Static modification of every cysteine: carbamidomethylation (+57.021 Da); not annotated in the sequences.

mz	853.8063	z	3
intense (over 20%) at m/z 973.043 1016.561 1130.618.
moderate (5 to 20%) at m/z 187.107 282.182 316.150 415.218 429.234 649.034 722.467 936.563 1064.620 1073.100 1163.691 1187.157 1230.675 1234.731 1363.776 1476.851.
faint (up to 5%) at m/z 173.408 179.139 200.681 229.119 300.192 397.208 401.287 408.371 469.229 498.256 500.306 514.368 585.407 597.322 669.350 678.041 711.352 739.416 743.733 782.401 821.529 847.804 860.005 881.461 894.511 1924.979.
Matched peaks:
| m/z | ion |
|---|---|
| 401.287 | y3 |
| 514.368 | y4 |
| 585.407 | y5 |
| 722.467 | y6 |
| 821.529 | y7 |
| 936.563 | y8 |
| 1064.620 | y9 |
| 1163.691 | y10 |
| 1234.731 | y11 |
| 1363.776 | y12 |
| 1476.851 | y13 |
| 860.005 | y15^2 |
| 973.043 | y17^2 |
| 1016.561 | y18^2 |
| 1073.100 | y19^2 |
| 1130.618 | y20^2 |
| 1187.157 | y21^2 |
| 1230.675 | y22^2 |
| 187.107 | b2 |
| 300.192 | b3 |
| 415.218 | b4 |
| 282.182 | b3-H2O |
| 397.208 | b4-H2O |
| 597.322 | b6-H2O |
| 847.804 | prec-H2O^3 |
| 229.119 | LD internal |
| 316.150 | SLD internal |
| 429.234 | SLDL internal |
| 469.229 | PEEL internal |
| 711.352 | PEELLQ(deam) internal |
Interpretation: VSLDLSPEELLQ(deam)AVQDVHAIIIR (99%)
Modified residues: deamidation on Q12
Precursor mass error: +0.6 ppm
Matched intensity: 89%
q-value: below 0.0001
Protein's organism: Ferrimicrobium acidiphilum

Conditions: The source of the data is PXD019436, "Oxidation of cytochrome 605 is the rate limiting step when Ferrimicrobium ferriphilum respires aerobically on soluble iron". The sample is from Ferrimicrobium acidiphilum DSM 19497. Sample conditions: strain: DSM 19497; material: cells. Digest: trypsin. How were the spectra acquired? On Orbitrap Fusion, using HCD.